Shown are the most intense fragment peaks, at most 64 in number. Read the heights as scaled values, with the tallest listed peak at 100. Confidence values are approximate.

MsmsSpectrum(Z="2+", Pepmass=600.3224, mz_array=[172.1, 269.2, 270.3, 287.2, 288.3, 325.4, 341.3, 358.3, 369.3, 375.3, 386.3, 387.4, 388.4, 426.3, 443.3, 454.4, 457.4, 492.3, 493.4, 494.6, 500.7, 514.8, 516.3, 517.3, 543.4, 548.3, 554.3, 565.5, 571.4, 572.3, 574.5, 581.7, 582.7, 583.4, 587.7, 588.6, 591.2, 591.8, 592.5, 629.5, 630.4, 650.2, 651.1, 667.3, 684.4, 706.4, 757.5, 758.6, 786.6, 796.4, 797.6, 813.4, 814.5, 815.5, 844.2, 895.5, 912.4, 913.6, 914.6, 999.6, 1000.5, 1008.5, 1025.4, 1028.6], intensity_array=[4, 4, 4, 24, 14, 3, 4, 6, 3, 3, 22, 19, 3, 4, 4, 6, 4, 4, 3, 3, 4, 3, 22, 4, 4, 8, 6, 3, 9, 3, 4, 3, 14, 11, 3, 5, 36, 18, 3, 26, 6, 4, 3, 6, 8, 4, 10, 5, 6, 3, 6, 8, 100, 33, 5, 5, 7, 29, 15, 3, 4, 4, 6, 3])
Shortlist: {"NGDVGQLEVLR": "secure, 99%"}
Modified residues: none | Backbone bonds with an ion: 8 of 10 | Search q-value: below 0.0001
Fragment ions: b2 at 172.1, b3-H2O at 269.2, b3 at 287.2, a4 at 358.3, b4 at 386.3, y3 at 387.4, y3 M+1 at 388.4, b5-NH3 at 426.3, b5 at 443.3, y9^2 at 514.8, y4 at 516.3, y4 M+1 at 517.3, b6-NH3 at 554.3, b6 at 571.4, b6 M+1 at 572.3, parent-H2O^2 at 591.2, y5 at 629.5, y5 M+1 at 630.4, b7-NH3 at 667.3, b7 at 684.4, y6 at 757.5, y6 M+1 at 758.6, y7-NH3 at 797.6, b8 at 813.4, y7 at 814.5, y7 M+1 at 815.5, b9 at 912.4, y8 at 913.6, y8 M+1 at 914.6, b10-NH3 at 1008.5, y9 at 1028.6

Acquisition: The study's record names Bathymodiolus thermophilus and Bathymodiolus azoricus. Sample details: material: gill tissue. Protease: trypsin. Expect fragment mass errors of up to 0.5 m/z.